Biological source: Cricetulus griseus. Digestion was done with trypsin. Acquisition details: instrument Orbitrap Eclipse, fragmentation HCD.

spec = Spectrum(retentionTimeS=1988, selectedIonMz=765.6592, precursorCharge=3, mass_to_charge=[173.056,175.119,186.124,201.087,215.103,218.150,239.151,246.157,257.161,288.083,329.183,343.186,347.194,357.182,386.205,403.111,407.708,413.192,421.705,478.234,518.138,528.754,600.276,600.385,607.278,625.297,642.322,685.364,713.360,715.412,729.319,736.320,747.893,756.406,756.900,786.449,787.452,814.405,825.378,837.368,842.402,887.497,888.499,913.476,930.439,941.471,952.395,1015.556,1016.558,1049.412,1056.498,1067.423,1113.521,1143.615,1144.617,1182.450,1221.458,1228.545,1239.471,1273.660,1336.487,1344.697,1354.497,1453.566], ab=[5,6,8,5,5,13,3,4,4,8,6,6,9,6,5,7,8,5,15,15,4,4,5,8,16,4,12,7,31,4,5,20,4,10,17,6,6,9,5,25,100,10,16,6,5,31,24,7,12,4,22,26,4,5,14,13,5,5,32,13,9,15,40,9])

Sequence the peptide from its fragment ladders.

The neutral mass calculated from the precursor m/z 765.6592 and charge 3+ is 2293.956 Da.

The y ladder begins at 19.018 (water plus a proton) and is read from the C-terminus:
y2 218.150: +199.132 = perhaps A + K (order unknown)
y3 347.194: +129.044 = E
y4 478.234: +131.040 = M
y5 607.278: +129.044 = E
y6 736.320: +129.042 = E
y7 837.368: +101.048 = T
y8 952.395: +115.027 = D
y9 1067.423: +115.028 = D
y10 1182.450: +115.027 = D
y11 1239.471: +57.021 = G
y12 1354.497: +115.026 = D
y13 1453.566: +99.069 = V
Taking the last y ion from MH+ leaves 841.40 = a stretch that the mass alone does not identify

b series read N-terminus first; origin at a proton (1.007):
b ion 642.322: +641.315 = a stretch that the mass alone does not identify
b ion 713.360: +71.038 = A
b ion 842.402: +129.042 = E
b ion 941.471: +99.069 = V
b ion 1056.498: +115.027 = D
b ion 1113.521: +57.023 = G
b ion 1228.545: +115.024 = D

Sequence with mass gaps: (641.315 Da)AEVDGDDDTEEME(199.132 Da).

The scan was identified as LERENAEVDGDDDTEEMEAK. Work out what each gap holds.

LEREN weighs 641.313, for the gap of 641.315.
AK weighs 199.132, for the gap of 199.132.
Peptide mass: 2293.949 Da (calculated).

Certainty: 99%
Peak assignments: 218.15 = y2+; 347.19 = y3+; 478.23 = y4+; 607.28 = y5+; 736.32 = y6+; 837.37 = y7+; 952.40 = y8+; 1067.42 = y9+; 1182.45 = y10+; 1239.47 = y11+; 1354.50 = y12+; 1453.57 = y13+; 642.32 = b5+; 713.36 = b6+; 357.18 = b6++; 842.40 = b7+; 421.71 = b7++; 941.47 = b8+; 1056.50 = b9+; 528.75 = b9++; 1113.52 = b10+; 1228.55 = b11+; 329.18 = y3-H2O+; 1049.41 = y9-H2O+; 1221.46 = y11-H2O+; 1336.49 = y12-H2O+; 625.30 = b5-NH3+; 825.38 = b7-NH3+; 413.19 = b7-NH3++; 685.36 = a6+; 913.48 = a8+; 173.06 = int(DG); 201.09 = int(AE); 215.10 = int(VD); 288.08 = int(DGD); 403.11 = int(DGDD)
Likely interfering peptide: GKAEQQTADQLLAR [z=2] - 175.12 = y1+; 186.12 = b2+; 246.16 = y2+; 257.16 = b3+; 386.21 = b4+; 600.39 = y5+; 715.41 = y6+; 786.45 = y7+; 814.41 = b8+; 887.50 = y8+; 1015.56 = y9+; 1143.62 = y10+